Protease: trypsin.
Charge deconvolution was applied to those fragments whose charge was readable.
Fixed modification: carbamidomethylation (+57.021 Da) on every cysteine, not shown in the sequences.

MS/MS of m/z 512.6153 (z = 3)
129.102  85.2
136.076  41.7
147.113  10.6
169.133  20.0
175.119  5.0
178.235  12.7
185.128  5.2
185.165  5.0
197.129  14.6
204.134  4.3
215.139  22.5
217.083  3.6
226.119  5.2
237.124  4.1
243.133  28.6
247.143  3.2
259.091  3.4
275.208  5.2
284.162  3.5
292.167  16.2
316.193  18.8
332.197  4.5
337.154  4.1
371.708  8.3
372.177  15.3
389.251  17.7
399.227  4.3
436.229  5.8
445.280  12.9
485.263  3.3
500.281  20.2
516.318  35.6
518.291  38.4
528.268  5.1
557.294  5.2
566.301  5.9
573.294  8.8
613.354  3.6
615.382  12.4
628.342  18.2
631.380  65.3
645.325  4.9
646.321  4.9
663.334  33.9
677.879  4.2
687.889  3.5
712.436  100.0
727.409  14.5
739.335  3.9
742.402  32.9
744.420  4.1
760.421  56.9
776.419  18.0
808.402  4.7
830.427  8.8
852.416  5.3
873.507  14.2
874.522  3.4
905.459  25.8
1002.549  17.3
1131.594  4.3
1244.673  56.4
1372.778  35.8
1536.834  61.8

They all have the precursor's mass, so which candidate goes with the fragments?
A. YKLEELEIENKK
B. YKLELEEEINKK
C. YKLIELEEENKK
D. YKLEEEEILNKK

A. Matching b and y ions: 17 for A, 14 for B, 9 for C and 11 for D.

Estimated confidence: confident, 99%
Annotated peaks: 129.102 is y1-H2O | 136.076 is imm Y | 147.113 is y1 | 215.139 is int. LE-CO | 243.133 is int. LE | 259.091 is int. EE | 275.208 is y2 | 292.167 is b2 | 316.193 is y5++ | 371.708 is y6-H2O++ | 372.177 is int. LEE | 389.251 is y3 | 485.263 is int. LEEL | 500.281 is y4-H2O | 518.291 is y4 | 557.294 is y9-H2O++ | 566.301 is y9++ | 631.380 is y5 | 645.325 is b5-H2O | 663.334 is b5 | 677.879 is y11-H2O++ | 742.402 is y6-H2O | 760.421 is y6 | 776.419 is b6 | 873.507 is y7 | 905.459 is b7 | 1002.549 is y8 | 1131.594 is y9 | 1244.673 is y10 | 1372.778 is y11